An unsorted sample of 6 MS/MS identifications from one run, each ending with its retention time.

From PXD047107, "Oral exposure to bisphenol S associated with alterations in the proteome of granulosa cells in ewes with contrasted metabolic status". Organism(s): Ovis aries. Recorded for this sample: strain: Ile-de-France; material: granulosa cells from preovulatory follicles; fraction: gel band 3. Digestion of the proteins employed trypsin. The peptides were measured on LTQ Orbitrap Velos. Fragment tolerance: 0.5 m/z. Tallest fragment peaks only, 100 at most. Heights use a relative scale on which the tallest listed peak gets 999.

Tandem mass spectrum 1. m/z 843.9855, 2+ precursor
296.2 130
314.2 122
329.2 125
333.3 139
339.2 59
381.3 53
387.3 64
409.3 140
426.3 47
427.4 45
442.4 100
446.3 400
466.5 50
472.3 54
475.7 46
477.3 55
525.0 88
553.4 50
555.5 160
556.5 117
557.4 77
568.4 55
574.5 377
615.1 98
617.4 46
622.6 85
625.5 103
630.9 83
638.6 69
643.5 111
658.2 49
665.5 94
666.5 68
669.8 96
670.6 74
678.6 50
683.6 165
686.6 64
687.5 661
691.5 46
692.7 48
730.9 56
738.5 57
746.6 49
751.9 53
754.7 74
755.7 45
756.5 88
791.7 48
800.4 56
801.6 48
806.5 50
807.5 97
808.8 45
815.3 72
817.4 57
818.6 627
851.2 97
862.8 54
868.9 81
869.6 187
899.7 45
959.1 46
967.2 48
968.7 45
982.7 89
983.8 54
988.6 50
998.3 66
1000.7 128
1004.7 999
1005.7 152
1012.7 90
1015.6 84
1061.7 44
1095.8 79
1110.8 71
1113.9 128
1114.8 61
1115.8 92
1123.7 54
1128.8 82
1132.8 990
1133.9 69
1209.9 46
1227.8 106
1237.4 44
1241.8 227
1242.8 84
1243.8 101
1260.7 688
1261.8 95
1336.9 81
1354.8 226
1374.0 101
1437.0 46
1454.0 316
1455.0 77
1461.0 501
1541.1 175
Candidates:
* LISLQQWMLQLVSK | high
Identified fragments:
314.2: b3+
333.3: y3+
427.4: b4+
446.3: y4+
555.5: b5+
574.5: y5+
630.9: y10++
665.5: b6-H2O+
683.6: b6+
687.5: y6+
801.6: y7-NH3+
818.6: y7+
869.6: b7+
982.7: b8-H2O+
1000.7: b8+
1004.7: y8+
1005.7: y8+ isotope
1095.8: b9-H2O+
1113.9: b9+
1115.8: y9-NH3+
1132.8: y9+
1133.9: y9+ isotope
1241.8: b10+
1243.8: y10-NH3+
1260.7: y10+
1261.8: y10+ isotope
1336.9: b11-H2O+
1354.8: b11+
1374.0: y11+
1437.0: b12-NH3+
1454.0: b12+
1455.0: b12+ isotope
1461.0: y12+
1541.1: b13+
RT (min): 94.9

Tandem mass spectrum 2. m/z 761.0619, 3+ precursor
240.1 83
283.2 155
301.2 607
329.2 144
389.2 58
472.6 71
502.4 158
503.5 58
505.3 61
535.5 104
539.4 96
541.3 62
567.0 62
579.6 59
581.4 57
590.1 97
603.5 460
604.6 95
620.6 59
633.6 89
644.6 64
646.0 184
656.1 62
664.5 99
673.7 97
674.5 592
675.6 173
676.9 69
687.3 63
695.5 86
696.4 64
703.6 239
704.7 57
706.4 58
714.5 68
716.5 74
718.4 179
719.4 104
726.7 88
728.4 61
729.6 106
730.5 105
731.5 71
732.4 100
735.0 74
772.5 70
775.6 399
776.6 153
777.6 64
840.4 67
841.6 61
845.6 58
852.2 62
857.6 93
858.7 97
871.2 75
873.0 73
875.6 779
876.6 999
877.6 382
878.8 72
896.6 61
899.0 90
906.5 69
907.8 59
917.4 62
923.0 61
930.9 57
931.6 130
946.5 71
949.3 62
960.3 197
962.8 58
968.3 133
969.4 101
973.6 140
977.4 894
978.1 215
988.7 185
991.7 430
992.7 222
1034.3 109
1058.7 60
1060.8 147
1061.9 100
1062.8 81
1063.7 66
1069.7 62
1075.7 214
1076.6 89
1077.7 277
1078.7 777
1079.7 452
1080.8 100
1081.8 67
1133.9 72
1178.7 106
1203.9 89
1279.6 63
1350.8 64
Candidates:
* ASGIPDRFSGSKSDTTATLTIR | high
Identified fragments:
329.2: b4+
389.2: y3+
502.4: y4+
503.5: y4+ isotope
541.3: b6+
603.5: y5+
604.6: y5+ isotope
646.0: b13++
674.5: y6+
675.6: y6+ isotope
703.6: b14++
775.6: y7+
776.6: y7+ isotope
858.7: y8-H2O+
871.2: y16++
876.6: y8+
877.6: y8+ isotope
931.6: b9+
968.3: y18-H2O++
973.6: y9-H2O+
977.4: y18++
988.7: b20-H2O++ or b10+
991.7: y9+
992.7: y9+ isotope
1075.7: b11+
1076.6: b11+ isotope
1078.7: y10+
1079.7: y10+ isotope
1350.8: y13+
RT (min): 43.3

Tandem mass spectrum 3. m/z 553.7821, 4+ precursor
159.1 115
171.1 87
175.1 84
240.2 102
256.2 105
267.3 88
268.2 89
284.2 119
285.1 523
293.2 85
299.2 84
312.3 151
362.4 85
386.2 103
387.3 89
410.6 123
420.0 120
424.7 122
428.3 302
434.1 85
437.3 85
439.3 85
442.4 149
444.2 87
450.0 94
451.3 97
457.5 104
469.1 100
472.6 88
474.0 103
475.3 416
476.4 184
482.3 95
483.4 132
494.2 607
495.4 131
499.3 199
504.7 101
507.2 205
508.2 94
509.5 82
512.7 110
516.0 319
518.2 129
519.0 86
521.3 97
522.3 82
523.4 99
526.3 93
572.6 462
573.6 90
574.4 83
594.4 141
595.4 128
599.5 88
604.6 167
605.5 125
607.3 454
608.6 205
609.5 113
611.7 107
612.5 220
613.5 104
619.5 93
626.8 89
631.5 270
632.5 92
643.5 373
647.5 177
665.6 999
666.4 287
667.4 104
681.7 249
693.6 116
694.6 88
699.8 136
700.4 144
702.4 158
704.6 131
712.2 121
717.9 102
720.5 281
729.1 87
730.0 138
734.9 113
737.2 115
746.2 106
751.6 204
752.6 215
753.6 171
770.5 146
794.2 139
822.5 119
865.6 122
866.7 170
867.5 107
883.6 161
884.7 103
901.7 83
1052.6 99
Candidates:
* NGIFHNSIWLEQAAGVYHR | high
Identified fragments:
159.1: immonium W
175.1: y1+
267.3: b3-H2O+
285.1: b3+ or b5++
312.3: y2+
475.3: y3+
516.0: y9++
572.6: y10++
631.5: y5+
632.5: y5+ isotope
643.5: y16+++
665.6: y11++
702.4: y6+
720.5: b12++
770.5: b7+
822.5: y14++
883.6: b8+ or y8-H2O+
901.7: y8+
RT (min): 67.6

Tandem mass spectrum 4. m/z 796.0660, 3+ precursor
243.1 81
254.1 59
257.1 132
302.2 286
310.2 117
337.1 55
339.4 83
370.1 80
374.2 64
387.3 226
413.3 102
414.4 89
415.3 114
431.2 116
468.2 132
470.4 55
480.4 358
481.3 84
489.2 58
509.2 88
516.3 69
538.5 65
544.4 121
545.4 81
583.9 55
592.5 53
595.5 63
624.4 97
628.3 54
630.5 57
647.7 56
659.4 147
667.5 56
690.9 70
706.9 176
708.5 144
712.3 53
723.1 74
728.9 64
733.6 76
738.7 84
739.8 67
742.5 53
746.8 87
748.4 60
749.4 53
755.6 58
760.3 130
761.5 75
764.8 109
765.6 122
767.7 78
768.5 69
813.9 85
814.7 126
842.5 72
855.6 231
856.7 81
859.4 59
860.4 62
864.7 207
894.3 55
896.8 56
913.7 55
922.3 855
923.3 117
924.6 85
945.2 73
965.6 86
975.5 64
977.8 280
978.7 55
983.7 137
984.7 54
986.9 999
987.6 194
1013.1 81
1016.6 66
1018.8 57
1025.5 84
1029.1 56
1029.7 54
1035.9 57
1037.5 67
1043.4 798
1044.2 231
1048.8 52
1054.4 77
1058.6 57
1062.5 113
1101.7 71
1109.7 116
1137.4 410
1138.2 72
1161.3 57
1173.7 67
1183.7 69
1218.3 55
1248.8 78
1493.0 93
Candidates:
* LGMLEDTVDTEAQKFIDAVYK | high
Identified fragments:
302.2: b3+
310.2: y2+
387.3: a4+
415.3: b4+
480.4: y4+
481.3: y4+ isotope
516.3: a5+
538.5: b10++
544.4: b5+
595.5: y5+
659.4: b6+
706.9: y12++
708.5: y6+
742.5: b7-H2O+
764.8: y13++
813.9: y14++
855.6: y7+
856.7: y7+ isotope
859.4: b8+
864.7: y15++
922.3: y16++
965.6: y8-H2O+
977.8: y17-H2O++
983.7: y8+
984.7: y8+ isotope
986.9: y17++
1043.4: y18++
1137.4: y20++
RT (min): 88.5

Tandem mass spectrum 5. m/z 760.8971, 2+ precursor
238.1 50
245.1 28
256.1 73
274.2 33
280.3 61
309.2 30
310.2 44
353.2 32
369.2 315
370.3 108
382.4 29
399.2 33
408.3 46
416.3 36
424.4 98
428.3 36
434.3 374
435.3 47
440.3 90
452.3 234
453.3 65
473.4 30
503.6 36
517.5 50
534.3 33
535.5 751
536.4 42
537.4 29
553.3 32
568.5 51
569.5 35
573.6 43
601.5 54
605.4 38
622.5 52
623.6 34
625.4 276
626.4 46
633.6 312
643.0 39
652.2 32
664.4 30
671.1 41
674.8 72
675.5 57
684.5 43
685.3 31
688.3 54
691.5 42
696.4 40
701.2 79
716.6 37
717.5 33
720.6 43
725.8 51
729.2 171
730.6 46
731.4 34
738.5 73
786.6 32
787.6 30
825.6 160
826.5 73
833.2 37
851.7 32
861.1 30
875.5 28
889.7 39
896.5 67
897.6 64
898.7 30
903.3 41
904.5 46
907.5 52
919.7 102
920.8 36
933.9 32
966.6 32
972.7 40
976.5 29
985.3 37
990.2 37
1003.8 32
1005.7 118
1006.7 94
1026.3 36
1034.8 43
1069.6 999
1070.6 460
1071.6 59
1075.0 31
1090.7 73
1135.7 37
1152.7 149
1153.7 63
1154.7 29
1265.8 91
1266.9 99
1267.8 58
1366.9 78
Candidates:
* GPTPVPM[Oxidation]SLGQAPPR | high
Identified fragments:
238.1: b3-H2O+
256.1: b3+
353.2: b4+
369.2: y3+
370.3: y3+ isotope
424.4: a5+
434.3: b5-H2O+
435.3: b5-H2O+ isotope
440.3: y4+
452.3: b5+
453.3: b5+ isotope
535.5: y10++
568.5: y5+
625.4: y6+
626.4: y6+ isotope
633.6: y12++
696.4: b7+
738.5: y7+
825.6: y8+
826.5: y8+ isotope
896.5: b9+
1069.6: y10+
1070.6: y10+ isotope
1135.7: b12-NH3+
1152.7: b12+
1153.7: b12+ isotope
1265.8: y12+
1366.9: y13+
RT (min): 40.4

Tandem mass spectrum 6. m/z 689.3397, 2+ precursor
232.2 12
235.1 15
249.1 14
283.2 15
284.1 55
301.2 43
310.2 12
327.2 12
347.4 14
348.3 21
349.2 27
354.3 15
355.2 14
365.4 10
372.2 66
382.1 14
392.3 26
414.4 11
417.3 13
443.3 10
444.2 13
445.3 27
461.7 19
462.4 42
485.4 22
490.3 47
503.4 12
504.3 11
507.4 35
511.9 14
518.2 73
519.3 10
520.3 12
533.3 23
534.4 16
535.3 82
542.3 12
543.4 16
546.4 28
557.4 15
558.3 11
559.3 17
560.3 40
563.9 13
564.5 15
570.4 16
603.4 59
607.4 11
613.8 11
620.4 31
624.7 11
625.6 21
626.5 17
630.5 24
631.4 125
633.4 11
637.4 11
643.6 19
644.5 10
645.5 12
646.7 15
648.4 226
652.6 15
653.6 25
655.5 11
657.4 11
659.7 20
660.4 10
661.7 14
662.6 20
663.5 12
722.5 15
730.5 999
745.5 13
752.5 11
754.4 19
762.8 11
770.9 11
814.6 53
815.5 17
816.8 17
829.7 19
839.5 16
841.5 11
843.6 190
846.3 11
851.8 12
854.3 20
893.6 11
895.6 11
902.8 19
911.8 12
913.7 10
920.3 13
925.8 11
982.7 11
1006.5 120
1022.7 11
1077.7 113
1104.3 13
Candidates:
* WNAYIPLQC[Carbamidomethyl]GR | high
Identified fragments:
284.1: b2-NH3+
301.2: b2+
372.2: b3+
392.3: y3+
507.4: a4+
518.2: b4-NH3+
519.3: b4-NH3+ isotope
535.3: b4+
620.4: a5+
630.5: b5-H2O+
631.4: b5-NH3+
648.4: b5+
730.5: y6+
843.6: y7+
1006.5: y8+
1077.7: y9+
RT (min): 64.2